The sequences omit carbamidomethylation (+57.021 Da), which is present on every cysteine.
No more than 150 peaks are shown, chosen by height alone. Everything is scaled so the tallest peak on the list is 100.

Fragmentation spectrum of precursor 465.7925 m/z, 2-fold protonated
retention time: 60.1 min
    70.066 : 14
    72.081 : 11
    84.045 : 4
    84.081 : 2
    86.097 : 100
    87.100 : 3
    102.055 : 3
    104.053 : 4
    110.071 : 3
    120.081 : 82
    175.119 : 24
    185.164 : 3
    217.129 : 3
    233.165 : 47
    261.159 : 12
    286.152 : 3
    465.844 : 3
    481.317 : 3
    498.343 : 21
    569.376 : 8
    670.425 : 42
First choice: FLTAPILR
Est. probability: 99%
Other contenders: none
Formula: C45H75N11O10
Precursor error: +0.7 ppm
Matched intensity: 90%
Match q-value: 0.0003
Neutral mass: 929.570 Da
Assignments:
70.066	imm(P)
86.097	imm(L/I)
87.100	imm(L/I) isotope
120.081	imm(F)
175.119	y1
233.165	a2
261.159	b2
481.317	y4-NH3
498.343	y4
569.376	y5
670.425	y6

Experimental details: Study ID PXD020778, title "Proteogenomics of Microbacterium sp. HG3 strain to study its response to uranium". Sample source (organism): Microbacterium sp. Protease for the digest: trypsin. MS instrument: Q Exactive HF.